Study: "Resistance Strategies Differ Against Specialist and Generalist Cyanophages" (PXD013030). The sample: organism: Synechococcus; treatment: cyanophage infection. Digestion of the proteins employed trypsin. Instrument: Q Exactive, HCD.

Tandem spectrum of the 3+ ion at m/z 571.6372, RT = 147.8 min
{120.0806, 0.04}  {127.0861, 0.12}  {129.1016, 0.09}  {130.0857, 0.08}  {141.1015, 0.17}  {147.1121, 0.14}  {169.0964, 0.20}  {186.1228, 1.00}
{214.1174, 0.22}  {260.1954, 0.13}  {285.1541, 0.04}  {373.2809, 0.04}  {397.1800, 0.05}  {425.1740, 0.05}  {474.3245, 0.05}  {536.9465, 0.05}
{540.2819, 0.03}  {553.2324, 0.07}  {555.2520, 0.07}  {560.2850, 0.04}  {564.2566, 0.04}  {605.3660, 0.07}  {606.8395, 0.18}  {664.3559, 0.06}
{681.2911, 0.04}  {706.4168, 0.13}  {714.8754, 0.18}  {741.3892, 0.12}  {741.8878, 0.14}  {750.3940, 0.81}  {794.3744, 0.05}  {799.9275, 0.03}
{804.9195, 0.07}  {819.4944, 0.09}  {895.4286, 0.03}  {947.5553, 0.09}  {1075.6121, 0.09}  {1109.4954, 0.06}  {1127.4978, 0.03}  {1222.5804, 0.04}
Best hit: NVATDHQQLTMTILK
Confidence in the match: confident
PTMs: none
Molecular formula: C73H125N21O24S
Calculated monoisotopic mass: 1711.8927 Da
Bonds covered: 14 of 14
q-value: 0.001
Peak identities:
y1-H2O	129.10
y1-NH3	130.09
y1	147.11
a2	186.12
b2	214.12
y2	260.20
b3	285.15
y3	373.28
internal ATDH	425.17
y4	474.32
y5	605.37
y10²⁺	606.84
y11²⁺	664.36
y6	706.42
y12²⁺	714.88
y13-H2O²⁺	741.39
y13-NH3²⁺	741.89
y13²⁺	750.39
y14²⁺	799.93
y7	819.49
y8	947.56
y9	1075.61